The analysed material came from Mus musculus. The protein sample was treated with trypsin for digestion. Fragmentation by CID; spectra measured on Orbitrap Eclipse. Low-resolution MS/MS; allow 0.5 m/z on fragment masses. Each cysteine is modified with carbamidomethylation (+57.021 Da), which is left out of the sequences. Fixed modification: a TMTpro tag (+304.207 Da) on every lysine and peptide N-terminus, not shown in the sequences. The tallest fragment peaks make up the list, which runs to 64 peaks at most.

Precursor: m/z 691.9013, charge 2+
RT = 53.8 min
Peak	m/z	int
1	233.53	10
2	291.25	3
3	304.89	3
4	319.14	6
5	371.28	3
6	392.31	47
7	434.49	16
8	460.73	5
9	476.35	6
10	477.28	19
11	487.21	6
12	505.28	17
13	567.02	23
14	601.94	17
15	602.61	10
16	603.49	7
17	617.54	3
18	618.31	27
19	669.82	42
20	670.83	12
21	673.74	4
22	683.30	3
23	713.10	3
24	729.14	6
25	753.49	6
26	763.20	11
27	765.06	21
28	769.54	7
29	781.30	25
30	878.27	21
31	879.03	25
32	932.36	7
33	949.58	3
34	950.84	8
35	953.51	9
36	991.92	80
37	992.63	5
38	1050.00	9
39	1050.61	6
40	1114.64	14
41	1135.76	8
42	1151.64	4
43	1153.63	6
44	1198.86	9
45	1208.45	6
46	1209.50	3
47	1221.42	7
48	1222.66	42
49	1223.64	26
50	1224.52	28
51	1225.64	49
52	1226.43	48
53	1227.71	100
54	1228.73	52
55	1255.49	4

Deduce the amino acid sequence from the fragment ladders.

Taking the precursor at m/z 691.9013 with its charge of 2+, we get a neutral mass of 1381.788 Da.

Series: b; read from: N-terminus; start: a proton (1.007):
b1 392.31: +391.30 = S with the terminal +304.21
b3 618.31: +226.00 = a gap that fits E + P, or L/I + L/I (order open)
b4 781.30: +162.99 = Y
b6 949.58: +168.28 = a gap that fits A + P (order open)
b7 1050.61: +101.03 = T
b8 1151.64: +101.03 = T
b9 1208.45: +56.81 = G
Subtracting water and the last b ion from MH+: 156.33 = R

What the steps support is S(226.00 Da)Y(168.28 Da)TTGR; they leave the rest open.

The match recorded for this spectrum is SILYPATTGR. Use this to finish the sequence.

226.00 = IL (calculated 226.168)
168.28 = PA (calculated 168.090)
Whole peptide: calculated 1381.789 Da, measured 1381.788.

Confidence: 99%
Matched peaks:
ion	m/z
b1	392.31
a2	477.28
b2 or y5	505.28
b3	618.31
a4	753.49
b4-H2O	763.20
y7	765.06
b4	781.30
y8 or b5	878.27
b6	949.58
b7	1050.61
b8	1151.64
b9	1208.45
b9 13C	1209.50